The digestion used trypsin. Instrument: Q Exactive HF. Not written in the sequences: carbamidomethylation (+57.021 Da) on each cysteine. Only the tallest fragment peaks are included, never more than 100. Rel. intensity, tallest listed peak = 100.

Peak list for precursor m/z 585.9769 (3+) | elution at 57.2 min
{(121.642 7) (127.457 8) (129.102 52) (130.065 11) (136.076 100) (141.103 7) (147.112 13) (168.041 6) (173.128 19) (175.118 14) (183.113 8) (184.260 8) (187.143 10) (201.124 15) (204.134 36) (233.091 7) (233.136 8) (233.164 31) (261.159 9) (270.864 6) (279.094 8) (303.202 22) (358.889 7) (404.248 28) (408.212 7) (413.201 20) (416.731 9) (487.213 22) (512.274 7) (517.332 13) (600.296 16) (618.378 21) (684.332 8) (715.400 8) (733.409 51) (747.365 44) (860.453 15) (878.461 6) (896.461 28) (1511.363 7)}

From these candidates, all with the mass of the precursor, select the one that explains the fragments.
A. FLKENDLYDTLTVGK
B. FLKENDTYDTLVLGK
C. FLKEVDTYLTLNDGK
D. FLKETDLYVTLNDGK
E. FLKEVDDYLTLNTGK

A, namely FLKENDLYDTLTVGK. b and y ion matches: 12 for A, 5 for B, 4 for C, 4 for D and 4 for E.

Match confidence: 0.99
Explained peaks:
129.102 → y1-H2O
136.076 → imm. Y
147.112 → y1
173.128 → int TV-CO
183.113 → int TV-H2O
201.124 → int TV
204.134 → y2
233.164 → a2
261.159 → b2
279.094 → int YD
303.202 → y3
404.248 → y4
487.213 → int KEND
517.332 → y5
618.378 → y6
684.332 → y12²⁺
715.400 → y7-H2O
733.409 → y7
747.365 → b6
860.453 → b7
878.461 → y8-H2O
896.461 → y8